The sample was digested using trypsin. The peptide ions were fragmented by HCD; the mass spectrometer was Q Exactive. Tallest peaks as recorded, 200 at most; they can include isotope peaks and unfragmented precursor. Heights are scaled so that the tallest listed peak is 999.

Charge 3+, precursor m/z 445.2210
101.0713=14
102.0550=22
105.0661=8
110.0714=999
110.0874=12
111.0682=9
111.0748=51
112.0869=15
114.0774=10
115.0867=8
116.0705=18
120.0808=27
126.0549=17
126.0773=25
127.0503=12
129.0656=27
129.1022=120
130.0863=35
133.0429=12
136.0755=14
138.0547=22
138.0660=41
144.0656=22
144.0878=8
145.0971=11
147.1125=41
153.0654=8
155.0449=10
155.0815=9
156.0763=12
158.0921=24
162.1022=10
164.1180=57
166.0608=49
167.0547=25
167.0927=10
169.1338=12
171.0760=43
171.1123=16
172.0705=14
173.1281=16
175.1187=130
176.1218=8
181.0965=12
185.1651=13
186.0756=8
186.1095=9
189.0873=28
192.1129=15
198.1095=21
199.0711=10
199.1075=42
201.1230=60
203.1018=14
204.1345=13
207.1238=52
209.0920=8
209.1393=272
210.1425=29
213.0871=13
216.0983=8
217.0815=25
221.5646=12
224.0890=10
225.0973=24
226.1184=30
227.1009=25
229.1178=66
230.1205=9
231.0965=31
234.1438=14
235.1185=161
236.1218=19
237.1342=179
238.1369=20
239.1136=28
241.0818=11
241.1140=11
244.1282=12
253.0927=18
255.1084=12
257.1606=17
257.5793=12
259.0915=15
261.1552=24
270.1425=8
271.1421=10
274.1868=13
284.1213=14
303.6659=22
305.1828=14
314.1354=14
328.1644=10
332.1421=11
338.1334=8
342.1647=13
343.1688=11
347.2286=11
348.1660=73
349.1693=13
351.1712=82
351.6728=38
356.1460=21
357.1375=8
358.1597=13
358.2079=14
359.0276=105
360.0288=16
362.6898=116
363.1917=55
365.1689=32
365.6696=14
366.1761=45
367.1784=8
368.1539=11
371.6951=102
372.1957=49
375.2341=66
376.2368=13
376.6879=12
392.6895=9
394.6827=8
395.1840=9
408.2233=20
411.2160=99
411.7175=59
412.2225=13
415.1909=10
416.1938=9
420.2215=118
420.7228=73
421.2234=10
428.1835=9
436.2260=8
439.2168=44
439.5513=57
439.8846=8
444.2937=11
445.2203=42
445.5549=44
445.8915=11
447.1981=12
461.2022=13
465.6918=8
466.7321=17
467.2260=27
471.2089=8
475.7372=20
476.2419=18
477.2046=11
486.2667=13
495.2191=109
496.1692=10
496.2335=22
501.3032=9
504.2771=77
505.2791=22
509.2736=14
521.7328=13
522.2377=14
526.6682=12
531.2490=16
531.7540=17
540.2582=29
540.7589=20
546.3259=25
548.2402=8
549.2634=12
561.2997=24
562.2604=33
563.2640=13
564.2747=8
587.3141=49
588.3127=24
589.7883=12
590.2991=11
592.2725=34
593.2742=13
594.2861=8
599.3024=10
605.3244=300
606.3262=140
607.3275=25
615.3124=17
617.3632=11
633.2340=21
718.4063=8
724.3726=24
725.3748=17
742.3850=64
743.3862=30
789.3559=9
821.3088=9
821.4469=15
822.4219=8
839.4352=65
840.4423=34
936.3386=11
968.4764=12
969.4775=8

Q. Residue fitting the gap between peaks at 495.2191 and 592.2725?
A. Observed difference: 97.0534. Matching residue: proline (P). Residue mass: 97.0528.

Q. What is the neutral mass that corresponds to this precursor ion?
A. The calculation (m/z − 1.00728) × 3 returns 1332.641 Da.

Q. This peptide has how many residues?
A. Its length is 11 residues.

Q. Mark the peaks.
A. 175.12 (y1 +R); 274.19 (y2 +V); 375.23 (y3 +T); 504.28 (y4 +E); 605.32 (y5 +T); 742.39 (y6 +H); 371.70 (y6++); 839.44 (y7 +P); 420.22 (y7++); 968.48 (y8 +E); 549.26 (y9++ +E); 237.13 (b2 +HV); 366.18 (b3 +E); 495.22 (b4 +E); 592.27 (b5 +P); 365.17 (b6++ +H); 158.09 (y1-NH3); 257.16 (y2-NH3); 358.21 (y3-NH3); 486.27 (y4-H2O); 244.13 (y4-NH3++); 587.31 (y5-H2O); 724.37 (y6-H2O); 362.69 (y6-H2O++); 411.22 (y7-H2O++); 475.74 (y8-H2O++); 540.26 (y9-H2O++); 589.79 (y10-H2O++); 348.17 (b3-H2O); 477.20 (b4-H2O); 471.21 (b8-H2O++); 521.73 (b9-H2O++); 209.14 (a2); 467.23 (a4); 564.27 (a5); 439.22 (precursor-H2O+++); 445.22 (precursor+++); 173.13 (int TV-CO); 199.11 (int EP-CO); 201.12 (int TV); 203.10 (int TE-CO); 207.12 (int PH-CO); 209.09 (int EP-H2O); 213.09 (int TE-H2O); 227.10 (int EP); 229.12 (int VE); 231.10 (int TE); 235.12 (int PH); 239.11 (int HT); 241.08 (int EE-H2O); 259.09 (int EE); 314.14 (int TET-H2O); 332.14 (int TET); 338.13 (int EEP-H2O); 356.15 (int EEP); 358.16 (int VEE); 368.15 (int HTE); 102.06 (immonium E); 110.07 (immonium H); 112.09 (immonium R-NH3); 111.07 (immonium H isotope); 176.12 (y1 isotope); 210.14 (a2 isotope); 230.12 (int VE isotope); 236.12 (int PH isotope); 238.14 (b2 isotope); 349.17 (b3-H2O isotope); 363.19 (y6-H2O++ isotope); 365.67 (b6++ isotope); 367.18 (b3 isotope); 372.20 (y6++ isotope); 376.24 (y3 isotope); 411.72 (y7-H2O++ isotope); 412.22 (y7-H2O++ 2nd isotope); 420.72 (y7++ isotope); 421.22 (y7++ 2nd isotope); 439.55 (precursor-H2O+++ isotope); 439.88 (precursor-H2O+++ 2nd isotope); 445.55 (precursor+++ isotope); 445.89 (precursor+++ 2nd isotope); 476.24 (y8-H2O++ isotope); 505.28 (y4 isotope); 522.24 (b9-H2O++ isotope); 540.76 (y9-H2O++ isotope); 588.31 (y5-H2O isotope); 593.27 (b5 isotope); 606.33 (y5 isotope); 607.33 (y5 2nd isotope); 725.37 (y6-H2O isotope); 743.39 (y6 isotope); 840.44 (y7 isotope); 969.48 (y8 isotope)

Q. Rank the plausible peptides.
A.
1. HVEEPHTETVR	0.99

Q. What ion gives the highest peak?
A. Ion immonium H is the peak at m/z 110.0714: the immonium ion of histidine.

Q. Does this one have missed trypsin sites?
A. The peptide contains none.

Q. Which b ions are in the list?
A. b2, b3, b4, b5 and b6.

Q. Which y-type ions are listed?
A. y1, y2, y3, y4, y5, y6, y7, y8 and y9.